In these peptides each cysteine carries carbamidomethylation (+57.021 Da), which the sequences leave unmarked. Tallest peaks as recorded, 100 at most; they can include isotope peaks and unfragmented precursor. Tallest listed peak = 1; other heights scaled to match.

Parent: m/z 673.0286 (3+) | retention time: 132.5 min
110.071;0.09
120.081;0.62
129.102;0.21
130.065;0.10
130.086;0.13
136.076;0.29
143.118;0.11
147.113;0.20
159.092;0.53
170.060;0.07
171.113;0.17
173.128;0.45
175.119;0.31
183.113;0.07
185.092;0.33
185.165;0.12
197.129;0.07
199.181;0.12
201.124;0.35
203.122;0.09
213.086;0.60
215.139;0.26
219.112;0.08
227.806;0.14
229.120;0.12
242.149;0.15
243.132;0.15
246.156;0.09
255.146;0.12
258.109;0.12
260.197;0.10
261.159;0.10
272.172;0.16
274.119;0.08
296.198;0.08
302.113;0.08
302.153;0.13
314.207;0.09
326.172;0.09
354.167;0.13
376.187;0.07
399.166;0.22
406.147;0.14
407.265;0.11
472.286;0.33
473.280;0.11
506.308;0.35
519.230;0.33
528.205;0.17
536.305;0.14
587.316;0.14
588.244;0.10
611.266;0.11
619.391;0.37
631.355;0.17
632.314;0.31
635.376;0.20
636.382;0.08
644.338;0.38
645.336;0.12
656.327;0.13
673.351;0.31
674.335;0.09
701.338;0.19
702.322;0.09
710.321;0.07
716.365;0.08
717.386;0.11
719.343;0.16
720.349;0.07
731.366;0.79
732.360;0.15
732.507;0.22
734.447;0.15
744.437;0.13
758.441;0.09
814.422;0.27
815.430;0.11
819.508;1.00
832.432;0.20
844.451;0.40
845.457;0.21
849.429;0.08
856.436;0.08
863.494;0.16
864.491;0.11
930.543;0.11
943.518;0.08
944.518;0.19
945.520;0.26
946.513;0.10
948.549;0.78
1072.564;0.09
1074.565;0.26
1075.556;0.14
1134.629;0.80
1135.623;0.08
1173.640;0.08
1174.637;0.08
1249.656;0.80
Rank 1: D(-h2o)GHNLISLLEVLSGDSLPR
Confidence: probable
Close rivals: -
Mass error: -0.0 ppm; Backbone bonds with an ion: 15 of 18; Observed mass: 2016.064 Da; Order taken from the database: D1-H3, S16-L17
Peaks accounted for:
| m/z | ion |
|---|---|
| 110.071 | imm H |
| 175.119 | y_1 |
| 255.146 | y_2-NH3 |
| 272.172 | y_2 |
| 296.198 | LIS-H2O internal |
| 314.207 | LIS internal |
| 406.147 | b_4 |
| 472.286 | y_4 |
| 519.230 | b_5 |
| 587.316 | y_5 |
| 632.314 | b_6 |
| 644.338 | y_6 |
| 645.336 | y_6 13C |
| 701.338 | b_7-H2O |
| 702.322 | b_7-NH3 |
| 719.343 | b_7 |
| 720.349 | b_7 13C |
| 731.366 | y_7 |
| 814.422 | b_8-H2O |
| 815.430 | b_8-H2O 13C |
| 832.432 | b_8 |
| 844.451 | y_8 |
| 845.457 | y_8 13C |
| 863.494 | y_16++ |
| 943.518 | y_9 |
| 945.520 | b_9 |
| 1072.564 | y_10 |
| 1074.565 | b_10 |
| 1173.640 | b_11 |
| 1174.637 | b_11 13C |

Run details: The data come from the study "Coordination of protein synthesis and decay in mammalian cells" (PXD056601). Species of origin: Mus musculus. Protease for the digest: trypsin. Acquired on Orbitrap Exploris 480 with HCD.